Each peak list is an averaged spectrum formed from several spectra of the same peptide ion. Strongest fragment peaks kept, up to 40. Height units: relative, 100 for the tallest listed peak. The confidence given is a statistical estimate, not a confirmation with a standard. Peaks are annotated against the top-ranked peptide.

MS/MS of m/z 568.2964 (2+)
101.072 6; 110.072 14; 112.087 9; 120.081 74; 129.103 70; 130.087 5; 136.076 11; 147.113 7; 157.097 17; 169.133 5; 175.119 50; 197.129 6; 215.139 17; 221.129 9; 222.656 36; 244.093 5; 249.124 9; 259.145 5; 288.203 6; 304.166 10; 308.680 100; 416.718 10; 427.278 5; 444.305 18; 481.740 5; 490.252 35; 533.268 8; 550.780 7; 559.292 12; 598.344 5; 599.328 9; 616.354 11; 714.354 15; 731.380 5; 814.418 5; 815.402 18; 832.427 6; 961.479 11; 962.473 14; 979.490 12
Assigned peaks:
mz,ion
112.087,imm R-NH3
120.081,imm F
129.103,a2
157.097,b2
175.119,y1
221.129,internal-FT-CO
249.124,internal-FT
304.166,b3
308.680,y5++
416.718,y7++
427.278,y3-NH3
444.305,y3
481.740,y8-NH3++
490.252,y8++
559.292,p-H2O++
598.344,y5-H2O
599.328,y5-NH3
616.354,y5
714.354,y6-NH3
731.380,y6
814.418,y7-H2O
815.402,y7-NH3
832.427,y7
961.479,b9
962.473,y8-NH3
979.490,y8
Candidates, best first:
1. GVFTDGDLRR [99%]
Modified residues: none; Theoretical neutral mass: 1134.5782 Da; Intensity explained: 80%; Bond coverage: 6 of 9; Organism: Escherichia coli; Order taken from the database: G1-V2, G6-D7, L8-R9

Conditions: The biological material was derived from Escherichia coli. The fragmentation method was HCD.